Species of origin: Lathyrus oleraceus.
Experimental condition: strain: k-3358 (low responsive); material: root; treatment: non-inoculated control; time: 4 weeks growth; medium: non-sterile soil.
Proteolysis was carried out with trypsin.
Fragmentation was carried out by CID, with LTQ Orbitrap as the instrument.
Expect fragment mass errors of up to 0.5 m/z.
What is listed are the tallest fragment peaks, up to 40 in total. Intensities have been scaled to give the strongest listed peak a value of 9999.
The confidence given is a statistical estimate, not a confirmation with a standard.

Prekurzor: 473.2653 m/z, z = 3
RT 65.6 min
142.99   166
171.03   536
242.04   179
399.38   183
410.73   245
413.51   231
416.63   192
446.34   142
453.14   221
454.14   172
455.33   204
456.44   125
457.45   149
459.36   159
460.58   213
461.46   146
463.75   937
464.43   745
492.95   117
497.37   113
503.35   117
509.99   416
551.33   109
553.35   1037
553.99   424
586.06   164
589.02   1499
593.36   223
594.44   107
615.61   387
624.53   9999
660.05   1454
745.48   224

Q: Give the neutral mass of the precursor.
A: First m/z − 1.00728, then × 3: 1416.774 Da.

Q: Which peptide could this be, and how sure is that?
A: VAAASLNPIDYKR (0.99)

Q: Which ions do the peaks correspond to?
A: 453.14 = y7^2; 509.99 = y8^2 +L; 553.35 = y9^2 +S; 589.02 = y10^2 +A; 624.53 = y11^2 +A; 660.05 = y12^2 +A; 171.03 = b2 +VA

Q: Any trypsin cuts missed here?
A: n = 1; after K12.

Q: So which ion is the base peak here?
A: The ion y11^2 gives the peak at m/z 624.53; it corresponds to the last 11 residues (AASLNPIDYKR), charge 2+.

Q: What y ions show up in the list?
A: y7, y8, y9, y10, y11 and y12.

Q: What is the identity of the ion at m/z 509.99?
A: Ion y8^2 is the peak at m/z 509.99: the last 8 residues (LNPIDYKR), charge 2+.